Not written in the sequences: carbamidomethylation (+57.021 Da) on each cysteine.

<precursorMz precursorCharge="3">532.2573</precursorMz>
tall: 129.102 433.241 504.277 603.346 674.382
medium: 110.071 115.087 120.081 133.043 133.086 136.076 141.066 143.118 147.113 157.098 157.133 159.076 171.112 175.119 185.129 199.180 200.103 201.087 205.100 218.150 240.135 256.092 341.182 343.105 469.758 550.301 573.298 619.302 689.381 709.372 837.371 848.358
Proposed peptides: {"ASVTMAECAAVASGAAK": "fairly confident"}
PTMs: only the fixed ones
Calculated monoisotopic mass: 1593.7491 Da
Source protein: NADH-quinone oxidoreductase (nuoG, A0A0H3C8S6)
Protein positions: 666-682
Species: Caulobacter vibrioides
Observed mass: 1593.750 Da
Residues the ladder does not order: A1-S2, V3-A9, S13-A15
Peak identities:
129.102 → y1-H2O
133.043 → immonium C(cam)
141.066 → b2-H2O
143.118 → internal AV-CO
147.113 → y1
159.076 → b2
171.112 → internal AV
200.103 → internal GAA
201.087 → internal AE
218.150 → y2
240.135 → b3-H2O
341.182 → b4-H2O
433.241 → y5
504.277 → y6
603.346 → y7
674.382 → y8

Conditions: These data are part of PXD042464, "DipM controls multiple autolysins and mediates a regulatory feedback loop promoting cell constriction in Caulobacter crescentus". Origin (species): Caulobacter vibrioides. Recorded for this sample: strain: NA1000 derivative; material: cells; extract: anti-FLAG co-immunoprecipitation after formaldehyde crosslinking. enzyme=trypsin. Spectra were recorded on Q Exactive Plus using HCD fragmentation.